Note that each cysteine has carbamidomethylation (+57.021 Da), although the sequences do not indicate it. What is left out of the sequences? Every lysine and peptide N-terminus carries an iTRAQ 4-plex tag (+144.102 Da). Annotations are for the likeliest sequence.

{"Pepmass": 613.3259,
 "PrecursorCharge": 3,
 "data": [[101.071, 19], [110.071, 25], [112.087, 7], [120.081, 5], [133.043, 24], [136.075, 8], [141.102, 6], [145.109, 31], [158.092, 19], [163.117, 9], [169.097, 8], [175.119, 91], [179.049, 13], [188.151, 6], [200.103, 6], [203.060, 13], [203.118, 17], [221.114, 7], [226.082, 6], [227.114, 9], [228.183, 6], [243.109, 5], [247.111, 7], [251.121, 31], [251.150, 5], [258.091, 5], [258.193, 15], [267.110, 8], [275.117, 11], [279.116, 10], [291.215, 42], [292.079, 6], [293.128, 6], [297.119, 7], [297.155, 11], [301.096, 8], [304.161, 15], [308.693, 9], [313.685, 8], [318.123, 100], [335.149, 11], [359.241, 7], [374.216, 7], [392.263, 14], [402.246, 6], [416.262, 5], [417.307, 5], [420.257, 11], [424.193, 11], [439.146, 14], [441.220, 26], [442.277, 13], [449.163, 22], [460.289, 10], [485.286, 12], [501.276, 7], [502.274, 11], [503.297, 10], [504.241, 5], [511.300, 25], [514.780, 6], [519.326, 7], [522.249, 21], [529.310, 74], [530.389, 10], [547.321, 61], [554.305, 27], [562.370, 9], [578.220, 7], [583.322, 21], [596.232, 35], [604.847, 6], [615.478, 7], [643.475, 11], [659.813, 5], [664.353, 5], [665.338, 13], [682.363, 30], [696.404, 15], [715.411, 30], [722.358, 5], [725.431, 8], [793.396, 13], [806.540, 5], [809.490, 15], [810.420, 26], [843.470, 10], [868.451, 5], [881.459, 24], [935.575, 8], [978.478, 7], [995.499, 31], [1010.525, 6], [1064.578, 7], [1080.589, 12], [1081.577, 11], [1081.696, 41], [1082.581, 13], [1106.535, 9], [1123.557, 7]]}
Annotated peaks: 175.119 [y1 +R] | 304.161 [y2 +E] | 441.220 [y3 +H] | 221.114 [y3^2+] | 554.305 [y4 +L] | 682.363 [y5 +Q] | 810.420 [y6 +Q] | 881.459 [y7 +A] | 995.499 [y8 +N] | 1123.557 [y9 +Q] | 258.193 [b1 +L] | 359.241 [b2 +T] | 460.289 [b3 +T] | 547.321 [b4 +S] | 715.411 [b6 +PA] | 843.470 [b7 +Q] | 158.092 [y1-17] | 424.193 [y3-17] | 664.353 [y5-18] | 665.338 [y5-17] | 793.396 [y6-17] | 978.478 [y8-17] | 1106.535 [y9-17] | 442.277 [b3-18] | 529.310 [b4-18] | 519.326 [a4] | 297.155 [internal PAQ] | 101.071 [immonium Q] | 110.071 [immonium H] | 112.087 [immonium R-17] | 145.109 [intact tag]
Sequence: LTTSPAQNAQQLHER (0.99)
Elemental formula: C74[13C]3H128N25[15N]O26 | Calculated monoisotopic mass: 1836.9564 Da | Precursor mass error: -0.3 ppm | Share of listed intensity explained: 44% | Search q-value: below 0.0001 | Organism: Mus musculus | Neutral mass: 1836.956 Da

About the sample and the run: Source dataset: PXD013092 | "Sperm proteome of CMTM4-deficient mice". Sample origin: Mus musculus. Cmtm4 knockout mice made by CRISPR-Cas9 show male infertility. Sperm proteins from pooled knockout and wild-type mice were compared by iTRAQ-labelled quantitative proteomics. Recorded for this sample: material: sperm; itraq mix: Cmtm4 knockout and wild type. The enzyme used for digestion was trypsin. Acquisition was done on Q Exactive.